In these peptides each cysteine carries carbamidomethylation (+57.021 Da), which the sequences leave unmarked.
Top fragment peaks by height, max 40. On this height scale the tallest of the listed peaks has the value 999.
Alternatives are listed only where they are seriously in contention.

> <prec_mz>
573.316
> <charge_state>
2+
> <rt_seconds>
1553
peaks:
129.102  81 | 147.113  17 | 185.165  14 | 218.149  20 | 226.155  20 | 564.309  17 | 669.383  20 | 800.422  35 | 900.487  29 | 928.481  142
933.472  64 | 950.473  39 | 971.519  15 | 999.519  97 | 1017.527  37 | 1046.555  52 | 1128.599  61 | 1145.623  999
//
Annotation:
147.11,y1 +K
218.15,y2 +A
933.47,y7
1046.56,y8 +L
669.38,b5
800.42,b6 +M
928.48,b7 +Q
999.52,b8 +A
129.10,y1-H2O
185.17,a2
900.49,a7
971.52,a8
564.31,precursor-H2O²⁺
1145.62,precursor
Putative peptide: VLYRHMQAK, 0.99
Mods: none | Monoisotopic mass: 1144.6175 Da | Intensity explained: 91% | From protein: SWI/SNF-related matrix-associated actin-dependent regulator of chromatin subfamily A member 4 (SMARCA4, P51532) | Position in protein: 1006-1014 | Observed mass: 1144.617 Da | Residues the ladder does not order: Y3-H5

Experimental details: The sample under study is from Homo sapiens. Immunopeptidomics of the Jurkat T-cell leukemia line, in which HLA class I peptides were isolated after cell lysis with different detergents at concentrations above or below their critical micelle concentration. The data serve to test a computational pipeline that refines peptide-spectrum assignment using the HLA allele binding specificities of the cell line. Proteolytic digestion was not part of the sample preparation. The experiment used Orbitrap Fusion Lumos as its mass spectrometer.